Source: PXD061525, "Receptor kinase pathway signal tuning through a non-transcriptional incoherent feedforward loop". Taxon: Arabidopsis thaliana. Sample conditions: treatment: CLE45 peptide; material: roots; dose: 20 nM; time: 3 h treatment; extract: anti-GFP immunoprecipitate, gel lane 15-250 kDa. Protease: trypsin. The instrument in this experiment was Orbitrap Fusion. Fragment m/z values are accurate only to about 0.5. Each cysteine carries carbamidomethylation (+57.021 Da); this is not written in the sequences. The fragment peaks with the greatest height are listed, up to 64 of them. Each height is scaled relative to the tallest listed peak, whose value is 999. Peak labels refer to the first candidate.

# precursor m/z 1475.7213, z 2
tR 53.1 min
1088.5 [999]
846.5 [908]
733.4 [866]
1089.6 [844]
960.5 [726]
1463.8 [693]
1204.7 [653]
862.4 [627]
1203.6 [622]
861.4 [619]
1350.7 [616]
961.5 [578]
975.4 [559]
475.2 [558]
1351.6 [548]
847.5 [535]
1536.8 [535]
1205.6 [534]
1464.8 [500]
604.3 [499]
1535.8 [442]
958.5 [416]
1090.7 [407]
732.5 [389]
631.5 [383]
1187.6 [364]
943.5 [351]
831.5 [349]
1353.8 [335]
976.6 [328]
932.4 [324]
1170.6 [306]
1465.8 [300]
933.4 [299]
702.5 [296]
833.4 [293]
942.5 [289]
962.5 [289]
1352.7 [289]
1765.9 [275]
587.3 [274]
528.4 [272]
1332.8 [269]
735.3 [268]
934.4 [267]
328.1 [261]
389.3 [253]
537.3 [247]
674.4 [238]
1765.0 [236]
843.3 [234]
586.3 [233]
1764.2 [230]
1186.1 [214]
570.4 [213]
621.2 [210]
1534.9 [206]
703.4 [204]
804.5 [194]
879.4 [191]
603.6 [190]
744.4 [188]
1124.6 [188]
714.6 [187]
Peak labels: 1088.5 y9 or b10 | 846.5 y7 | 960.5 b9 | 1463.8 y12 | 1203.6 y10 | 1350.7 y11 | 975.4 y8 | 1351.6 y11 isotope | 847.5 y7 isotope | 1464.8 y12 isotope | 732.5 y6 | 631.5 y5 | 1187.6 b11 | 831.5 b8 | 976.6 y8 isotope | 932.4 y16++ or a9 | 1170.6 b11-NH3 | 702.5 b7 | 942.5 b9-H2O | 1332.8 y11-H2O | 389.3 y3 | 537.3 b6-H2O | 674.4 a7 | 1765.0 y15 isotope | 1764.2 y15 | 1534.9 y13
Interpretation: GVAPTEFEEQVTQALFDLENTNQELK
Match confidence: high, 99%
Chemical formula: C129H200N32O47; Theoretical neutral mass: 2949.4244 Da; Precursor mass error: +1.2 ppm; From protein: Small ribosomal subunit protein eS7y (RPS7B, Q9M885); Observed mass: 2949.428 Da; Order not fixed by the main ion series: G1-F7, Q10-V11, T12-Q13, D17-L18, N22-Q23, E24-K26